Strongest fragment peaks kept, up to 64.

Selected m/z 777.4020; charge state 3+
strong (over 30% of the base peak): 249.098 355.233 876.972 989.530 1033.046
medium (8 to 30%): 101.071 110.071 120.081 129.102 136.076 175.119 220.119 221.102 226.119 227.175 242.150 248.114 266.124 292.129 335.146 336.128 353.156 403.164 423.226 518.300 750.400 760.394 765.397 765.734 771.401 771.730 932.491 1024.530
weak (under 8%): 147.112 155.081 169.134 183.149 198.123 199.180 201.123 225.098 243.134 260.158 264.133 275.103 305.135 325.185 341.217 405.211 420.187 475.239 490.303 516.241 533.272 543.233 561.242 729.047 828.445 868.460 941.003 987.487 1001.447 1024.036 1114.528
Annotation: {"y(1)": 175.12, "y(4)": 475.24, "y(6)": 760.39, "y(13)^2": 750.40, "y(15)^2": 828.45, "y(16)^2": 876.97, "y(17)^2": 941.00, "y(18)^2": 989.53, "y(19)^2": 1033.05, "b(2)": 266.12, "b(3)": 353.16, "y(8)-NH3": 1001.45, "y(9)-NH3": 1114.53, "y(16)-NH3^2": 868.46, "y(17)-NH3^2": 932.49, "y(19)-H2O^2": 1024.04, "y(19)-NH3^2": 1024.53, "b(2)-H2O": 248.11, "b(2)-NH3": 249.10, "b(3)-H2O": 335.15, "b(3)-NH3": 336.13, "b(5)-NH3": 561.24, "a(1)": 101.07, "prec-H2O^3": 771.40, "prec-NH3^3": 771.73, "int. PG": 155.08, "int. PQ-CO": 198.12, "int. LL-CO": 199.18, "int. HS": 225.10, "int. PQ": 226.12, "int. LL": 227.18, "int. LE": 243.13, "int. PGVA": 325.19, "int. GVAL": 341.22, "immonium H": 110.07}
Call: QHSPQPGVALLALEEERGGWR
Conf.: 90%
Chemical formula: C102H160N32O31
Calculated monoisotopic mass: 2329.1927 Da
Mass error: -3.7 ppm
Share of listed intensity explained: 67%
Cleavages seen: 9 of 20
Order not shown by the fragments: Q1-H2, G7-V8, A9-E15, E16-R17, G18-W20

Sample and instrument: The technique used to fragment the peptides was HCD. Material: synthetic peptides.